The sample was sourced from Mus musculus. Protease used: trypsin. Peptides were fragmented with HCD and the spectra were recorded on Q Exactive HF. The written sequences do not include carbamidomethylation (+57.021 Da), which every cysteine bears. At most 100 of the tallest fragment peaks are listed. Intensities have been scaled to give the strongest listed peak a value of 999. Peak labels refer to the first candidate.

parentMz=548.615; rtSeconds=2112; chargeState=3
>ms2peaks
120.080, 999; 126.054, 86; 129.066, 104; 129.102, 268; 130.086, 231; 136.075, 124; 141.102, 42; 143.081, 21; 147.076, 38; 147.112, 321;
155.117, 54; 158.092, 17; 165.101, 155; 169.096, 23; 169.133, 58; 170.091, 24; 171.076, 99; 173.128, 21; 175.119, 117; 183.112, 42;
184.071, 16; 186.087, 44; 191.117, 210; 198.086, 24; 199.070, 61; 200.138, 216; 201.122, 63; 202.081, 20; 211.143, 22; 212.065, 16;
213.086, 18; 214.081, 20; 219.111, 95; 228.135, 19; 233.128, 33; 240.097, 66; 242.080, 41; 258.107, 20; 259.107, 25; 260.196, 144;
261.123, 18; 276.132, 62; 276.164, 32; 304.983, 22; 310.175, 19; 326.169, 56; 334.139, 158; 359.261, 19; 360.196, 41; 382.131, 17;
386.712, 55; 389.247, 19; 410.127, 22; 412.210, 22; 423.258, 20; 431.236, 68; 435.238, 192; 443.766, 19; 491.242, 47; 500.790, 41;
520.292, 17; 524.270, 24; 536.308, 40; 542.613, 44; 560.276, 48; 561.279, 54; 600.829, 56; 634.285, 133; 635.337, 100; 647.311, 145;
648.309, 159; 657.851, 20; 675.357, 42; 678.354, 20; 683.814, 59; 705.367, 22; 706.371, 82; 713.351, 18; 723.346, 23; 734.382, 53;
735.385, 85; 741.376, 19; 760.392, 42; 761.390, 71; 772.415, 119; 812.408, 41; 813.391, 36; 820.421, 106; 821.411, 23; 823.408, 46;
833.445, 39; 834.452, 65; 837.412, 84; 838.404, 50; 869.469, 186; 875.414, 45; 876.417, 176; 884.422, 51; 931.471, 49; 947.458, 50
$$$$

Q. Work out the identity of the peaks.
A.
* 129.102 = y1-H2O
* 130.086 = y1-NH3
* 147.112 = y1
* 198.086 = b2-H2O
* 199.070 = b2-NH3
* 260.196 = y2
* 359.261 = y3
* 443.766 = y7^2+
* 500.790 = y8^2+
* 536.308 = y9^2+
* 542.613 = precursor-H2O^3+
* 600.829 = y10^2+
* 634.285 = b11-H2O^2+
* 657.851 = y11^2+
* 683.814 = b12-H2O^2+

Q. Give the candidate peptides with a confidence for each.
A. QSNNEANLREEVLK
Assignment confidence: very high

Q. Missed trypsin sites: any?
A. Yes: after R9 (1 in all).

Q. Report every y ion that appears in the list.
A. y1, y2, y3, y7, y8, y9, y10 and y11.

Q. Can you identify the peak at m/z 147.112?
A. The signal at m/z 147.112 is annotated y1: the last residue (K), charge 1+.

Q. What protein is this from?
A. Programmed cell death 6-interacting protein (Pdcd6ip, Q9WU78), residues 641 to 654.